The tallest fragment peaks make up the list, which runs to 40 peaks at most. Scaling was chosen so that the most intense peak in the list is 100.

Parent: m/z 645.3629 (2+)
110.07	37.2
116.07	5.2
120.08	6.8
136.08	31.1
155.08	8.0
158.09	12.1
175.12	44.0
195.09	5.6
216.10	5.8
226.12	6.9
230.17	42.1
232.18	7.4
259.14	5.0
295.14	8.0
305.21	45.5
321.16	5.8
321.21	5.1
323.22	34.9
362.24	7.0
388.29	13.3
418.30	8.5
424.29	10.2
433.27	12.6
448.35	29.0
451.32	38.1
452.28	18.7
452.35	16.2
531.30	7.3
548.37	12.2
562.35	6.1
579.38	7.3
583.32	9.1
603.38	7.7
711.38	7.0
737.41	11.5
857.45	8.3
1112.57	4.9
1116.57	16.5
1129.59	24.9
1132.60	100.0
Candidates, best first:
1. [TMTpro]-QLGYSVYR [probable]
Modified residues: a TMTpro tag on the N-terminus | Chemical formula: C53[13C]7H93N13[15N]2O16 | Theoretical neutral mass: 1288.7100 Da | Share of listed intensity explained: 24% | Protein: N-alpha-acetyltransferase 20 (Naa20, P61600) | Position in protein: 125-132 | Protein's organism: Mus musculus | Observed mass: 1288.711 Da | Order taken from the database: L2-G3, Y4-Y7
Annotation: Imm-Y = 136.08, y1-NH3 = 158.09, y1 = 175.12, tag ion = 305.21, y2-NH3 = 321.16, b1 = 433.27, b3 = 603.38, y7 = 857.45

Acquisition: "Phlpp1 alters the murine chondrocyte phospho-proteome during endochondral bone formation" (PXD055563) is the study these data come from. Species: Mus musculus. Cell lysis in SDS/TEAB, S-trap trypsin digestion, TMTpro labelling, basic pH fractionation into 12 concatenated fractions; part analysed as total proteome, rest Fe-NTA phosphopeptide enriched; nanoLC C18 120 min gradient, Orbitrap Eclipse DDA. Conditions of this sample: material: chondrocytes; extract: total protein (unenriched); fraction: 07. The digesting enzyme was trypsin.